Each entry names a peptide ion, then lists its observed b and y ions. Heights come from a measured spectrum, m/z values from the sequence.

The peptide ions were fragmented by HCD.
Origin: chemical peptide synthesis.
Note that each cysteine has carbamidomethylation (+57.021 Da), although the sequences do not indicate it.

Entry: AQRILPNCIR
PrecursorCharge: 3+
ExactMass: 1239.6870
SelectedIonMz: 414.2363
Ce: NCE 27
No.	Peak m/z	Int.	annotation
1	175.119	9	y1+
2	178.606	3	b3++
3	200.103	2	b2+
4	224.620	2	y3++
5	235.148	9	b4++
6	288.203	7	y2+
7	291.690	4	b5++
8	330.168	45	y5++
9	340.216	4	b6++
10	356.204	19	b3+
11	386.710	2	y6++
12	448.234	22	y3+
13	469.288	48	b4+
14	521.303	12	y8++
15	562.277	37	y4+
16	582.372	52	b5+
17	585.332	11	y9++
18	659.329	100	y5+
19	772.413	2	y6+
20	793.468	3	b7+

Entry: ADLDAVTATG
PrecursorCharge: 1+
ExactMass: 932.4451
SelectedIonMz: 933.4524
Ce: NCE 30
No.	Peak m/z	Int.	annotation
1	177.087	10	y2+
2	187.071	18	b2+
3	248.124	4	y3+
4	300.155	41	b3+
5	349.172	3	y4+
6	415.182	74	b4+
7	448.240	3	y5+
8	486.219	100	b5+
9	585.288	28	b6+
10	686.336	16	b7+
11	757.373	7	b8+
12	858.420	2	b9+

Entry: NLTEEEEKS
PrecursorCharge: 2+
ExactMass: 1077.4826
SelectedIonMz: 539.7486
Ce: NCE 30
No.	Peak m/z	Int.	annotation
1	106.050	5	y1+
2	228.134	38	b2+
3	234.145	12	y2+
4	329.182	8	b3+
5	363.187	8	y3+
6	426.185	2	y7++
7	482.727	2	y8++
8	492.230	7	y4+
9	621.273	11	y5+
10	750.315	26	y6+
11	851.363	100	y7+
12	964.447	4	y8+

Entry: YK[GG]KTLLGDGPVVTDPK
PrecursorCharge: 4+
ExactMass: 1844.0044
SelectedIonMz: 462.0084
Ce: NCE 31
No.	Peak m/z	Int.	annotation
1	136.074	13	Y immonium
2	147.113	9	y1+
3	230.624	1	y4++
4	244.166	100	y2+
5	359.193	3	y3+
6	406.208	5	b2+
7	431.263	2	b6++
8	459.774	7	b7++
9	460.240	25	y4+
10	517.287	6	b8++
11	534.303	1	b3+
12	545.798	51	b9++
13	559.309	40	y5+
14	594.325	12	b10++
15	635.351	3	b4+
16	643.859	12	b11++
17	658.377	9	y6+
18	748.435	3	b5+
19	861.519	5	b6+
20	918.541	5	b7+
21	1033.568	3	b8+
22	1090.589	5	b9+